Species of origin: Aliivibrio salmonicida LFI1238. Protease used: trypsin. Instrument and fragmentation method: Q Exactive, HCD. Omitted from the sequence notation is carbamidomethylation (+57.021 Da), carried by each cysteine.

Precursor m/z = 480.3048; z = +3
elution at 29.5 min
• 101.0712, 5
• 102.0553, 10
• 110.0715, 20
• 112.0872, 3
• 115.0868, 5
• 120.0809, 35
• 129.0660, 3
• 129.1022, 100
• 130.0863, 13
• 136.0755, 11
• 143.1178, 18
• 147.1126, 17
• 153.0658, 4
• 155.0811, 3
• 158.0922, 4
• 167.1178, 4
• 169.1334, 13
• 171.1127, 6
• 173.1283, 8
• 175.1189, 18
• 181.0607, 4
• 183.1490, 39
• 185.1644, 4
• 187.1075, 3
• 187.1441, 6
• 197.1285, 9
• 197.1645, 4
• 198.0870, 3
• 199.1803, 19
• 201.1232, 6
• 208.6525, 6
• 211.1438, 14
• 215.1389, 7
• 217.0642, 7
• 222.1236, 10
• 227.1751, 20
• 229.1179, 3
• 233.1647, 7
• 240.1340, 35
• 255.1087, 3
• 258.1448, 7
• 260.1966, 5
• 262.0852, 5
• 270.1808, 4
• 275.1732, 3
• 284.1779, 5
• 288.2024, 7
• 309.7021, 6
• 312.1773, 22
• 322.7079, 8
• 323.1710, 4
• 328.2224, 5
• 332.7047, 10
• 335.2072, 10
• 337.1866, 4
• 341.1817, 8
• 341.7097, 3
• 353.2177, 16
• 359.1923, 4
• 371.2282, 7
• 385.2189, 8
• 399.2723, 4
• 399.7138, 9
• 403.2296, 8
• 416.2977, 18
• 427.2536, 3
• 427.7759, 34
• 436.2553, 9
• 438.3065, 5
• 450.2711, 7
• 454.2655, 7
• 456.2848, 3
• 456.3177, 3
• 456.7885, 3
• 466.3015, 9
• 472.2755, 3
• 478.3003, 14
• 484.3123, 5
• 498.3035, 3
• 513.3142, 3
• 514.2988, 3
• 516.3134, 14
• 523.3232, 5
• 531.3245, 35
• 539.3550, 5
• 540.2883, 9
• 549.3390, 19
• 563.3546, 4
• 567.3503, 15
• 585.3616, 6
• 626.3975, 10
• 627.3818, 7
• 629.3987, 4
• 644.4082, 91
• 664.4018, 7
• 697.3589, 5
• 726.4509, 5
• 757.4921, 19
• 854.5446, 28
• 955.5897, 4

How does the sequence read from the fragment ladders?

Precursor at m/z 480.3048 and 3+, hence neutral mass 1437.893 Da.

y series, reading in from the C-terminus, initial value water plus a proton (19.018):
y1 147.1126: +128.0948 = K
y2 260.1966: +113.0840 = L/I
y3 416.2977: +156.1011 = R
y4 531.3245: +115.0268 = D
y5 644.4082: +113.0837 = L/I
y6 757.4921: +113.0839 = L/I
y7 854.5446: +97.0525 = P
y8 955.5897: +101.0451 = T
Intact peptide (MH+) less the final y ion: 483.31 = residues not identified by this step

b ions read from the N-terminal end; the starting point is a proton (1.007):
b2 258.1448: +257.1375 = tentatively E + K, or R + T, order unknown
b3 371.2282: +113.0834 = L/I
b4 484.3123: +113.0841 = L/I
b5 585.3616: +101.0493 = T

Partial sequence: {257.1375}LLTPLLDRLK. Read L as L or I.

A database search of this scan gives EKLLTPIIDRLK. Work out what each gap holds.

- EK: calculated 257.138, observed 257.1375
Peptide mass: 1437.892 Da (calculated).

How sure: 99%
Peak annotations: {"147.11": "y1", "260.20": "y2", "416.30": "y3", "208.65": "y3²⁺", "531.32": "y4", "644.41": "y5", "322.71": "y5²⁺", "757.49": "y6", "854.54": "y7", "427.78": "y7²⁺", "955.59": "y8", "478.30": "y8²⁺", "258.14": "b2", "371.23": "b3", "484.31": "b4", "585.36": "b5", "341.71": "b6²⁺", "129.10": "y1-H2O", "130.09": "y1-NH3", "399.27": "y3-NH3", "513.31": "y4-H2O", "514.30": "y4-NH3", "626.40": "y5-H2O", "627.38": "y5-NH3", "240.13": "b2-H2O", "353.22": "b3-H2O", "466.30": "b4-H2O", "567.35": "b5-H2O", "284.18": "b5-H2O²⁺", "664.40": "b6-H2O", "332.70": "b6-H2O²⁺", "102.06": "a1", "456.32": "a4", "183.15": "int PI-CO", "187.14": "int LT-CO", "197.13": "int LT-H2O", "199.18": "int LL-CO", "201.12": "int ID-CO", "211.14": "int PI", "215.14": "int LT", "227.18": "int LL", "229.12": "int ID", "328.22": "int LLT", "385.22": "int IDR", "498.30": "int IIDR", "112.09": "immonium R-NH3"}